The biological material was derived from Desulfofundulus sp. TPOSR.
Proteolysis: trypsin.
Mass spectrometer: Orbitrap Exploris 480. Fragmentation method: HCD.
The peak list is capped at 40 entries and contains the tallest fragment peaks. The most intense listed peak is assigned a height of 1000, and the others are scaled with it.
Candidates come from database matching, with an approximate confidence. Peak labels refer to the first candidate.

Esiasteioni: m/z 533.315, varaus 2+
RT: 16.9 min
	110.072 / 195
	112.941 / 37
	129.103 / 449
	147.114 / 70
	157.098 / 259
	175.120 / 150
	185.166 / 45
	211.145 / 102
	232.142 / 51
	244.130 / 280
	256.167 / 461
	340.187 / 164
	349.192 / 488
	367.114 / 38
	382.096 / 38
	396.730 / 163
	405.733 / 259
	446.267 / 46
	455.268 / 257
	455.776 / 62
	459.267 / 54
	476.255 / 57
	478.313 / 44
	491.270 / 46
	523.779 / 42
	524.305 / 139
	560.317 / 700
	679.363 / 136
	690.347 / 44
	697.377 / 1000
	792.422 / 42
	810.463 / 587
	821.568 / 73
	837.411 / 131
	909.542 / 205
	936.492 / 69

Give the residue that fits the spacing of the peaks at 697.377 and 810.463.
The gap comes to 113.086. The residue that fits is leucine or isoleucine (L/I), residue mass 113.084.

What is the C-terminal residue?
R, arginine.

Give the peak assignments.
ion	m/z
y6	697.377
y5	560.317
y7	810.463
y6^2	349.192
b3	256.167
a2	129.103
b2	157.098
y7^2	405.733
y8^2	455.268
immonium H	110.072
y6-H2O^2	340.187
y7-H2O^2	396.730
y1	175.120
prec-H2O^2	524.305
y6-H2O	679.363
y4	459.267
y2	232.142
y8-H2O^2	446.267

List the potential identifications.
GVVLHTNLGR
Assignment confidence: 0.99

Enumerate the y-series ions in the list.
y1, y2, y4, y5, y6, y7 and y8.

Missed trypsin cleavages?
No missed sites.

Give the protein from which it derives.
L-seryl-tRNA(Sec) selenium transferase (selA, A0A6N7IR41, Desulfofundulus thermobenzoicus), residues 94 to 103; the same sequence is also encoded elsewhere (other genes: 1).